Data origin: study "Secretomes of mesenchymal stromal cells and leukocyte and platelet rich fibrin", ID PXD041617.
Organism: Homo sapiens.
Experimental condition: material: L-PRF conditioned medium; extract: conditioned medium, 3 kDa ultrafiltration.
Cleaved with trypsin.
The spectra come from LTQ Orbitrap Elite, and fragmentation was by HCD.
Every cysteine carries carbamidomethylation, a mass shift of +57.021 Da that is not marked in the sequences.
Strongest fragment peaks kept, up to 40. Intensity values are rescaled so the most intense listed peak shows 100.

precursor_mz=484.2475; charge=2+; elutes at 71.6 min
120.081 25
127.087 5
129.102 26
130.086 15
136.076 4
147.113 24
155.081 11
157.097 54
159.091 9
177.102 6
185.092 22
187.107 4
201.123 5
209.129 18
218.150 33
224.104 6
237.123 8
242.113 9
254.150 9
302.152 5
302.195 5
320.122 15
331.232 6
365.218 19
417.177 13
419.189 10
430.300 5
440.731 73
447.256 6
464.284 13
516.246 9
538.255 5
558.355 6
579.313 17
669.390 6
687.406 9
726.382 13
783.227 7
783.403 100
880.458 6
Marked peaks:
imm F	120.081
int PG-CO	127.087
y1-H2O	129.102
y1-NH3	130.086
y1	147.113
int PG	155.081
a2	157.097
b2	185.092
y2-NH3	201.123
y2	218.150
b3-H2O	224.104
b3	242.113
int PGF	302.152
int GFD	320.122
y3	365.218
int PGFD	417.177
int GFDV	419.189
y8²⁺	440.731
y4-NH3	447.256
y4	464.284
int PGFDV	516.246
y5	579.313
y6	726.382
y7	783.403
y8	880.458
Sequences that fit:
#1 SPGFDVFAK, 99%
PTMs: none | Mass error: -0.7 ppm | Intensity explained: 83% | Bond coverage: 8 of 8 | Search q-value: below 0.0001 | From protein: Complement C2 (C2, P06681) | Protein's organism: Homo sapiens | Observed mass: 966.480 Da | Peptide ends: one end was not made by the enzyme